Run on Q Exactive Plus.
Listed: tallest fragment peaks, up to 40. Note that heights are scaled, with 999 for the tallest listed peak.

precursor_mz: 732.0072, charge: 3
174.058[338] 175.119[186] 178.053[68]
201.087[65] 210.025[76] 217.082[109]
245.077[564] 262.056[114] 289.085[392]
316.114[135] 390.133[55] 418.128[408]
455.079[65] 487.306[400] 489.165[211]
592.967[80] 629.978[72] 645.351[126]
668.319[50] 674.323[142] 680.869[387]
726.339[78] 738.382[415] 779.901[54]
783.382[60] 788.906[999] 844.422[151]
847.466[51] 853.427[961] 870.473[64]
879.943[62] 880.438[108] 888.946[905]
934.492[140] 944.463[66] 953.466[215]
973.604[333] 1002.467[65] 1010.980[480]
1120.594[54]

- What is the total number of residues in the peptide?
  A total of 19 residues.

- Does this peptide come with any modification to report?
  Yes: acetylation on the N-terminus.

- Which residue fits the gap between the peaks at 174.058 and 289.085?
  The spacing of 115.027 matches aspartate (D), whose residue mass is 115.027.

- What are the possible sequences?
  [Acetyl]-MDEAETDATENKRASEAKR
Chance of being right: 0.99

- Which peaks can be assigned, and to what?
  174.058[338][b1] 175.119[186][y1] 178.053[68][?]
201.087[65][internal EA] 210.025[76][?] 217.082[109][internal TD]
245.077[564][internal DE] 262.056[114][?] 289.085[392][b2]
316.114[135][internal DEA] 390.133[55][a3] 418.128[408][b3]
455.079[65][?] 487.306[400][?] 489.165[211][b4]
592.967[80][y16+++] 629.978[72][?] 645.351[126][y11++]
668.319[50][?] 674.323[142][y18+++] 680.869[387][y12++]
726.339[78][?] 738.382[415][y13++] 779.901[54][y14-H2O++]
783.382[60][?] 788.906[999][y14++] 844.422[151][y15-H2O++]
847.466[51][?] 853.427[961][y15++] 870.473[64][?]
879.943[62][y16-H2O++] 880.438[108][y16-NH3++] 888.946[905][y16++]
934.492[140][?] 944.463[66][y17-H2O++] 953.466[215][y17++]
973.604[333][?] 1002.467[65][y18-NH3++] 1010.980[480][y18++]
1120.594[54][?]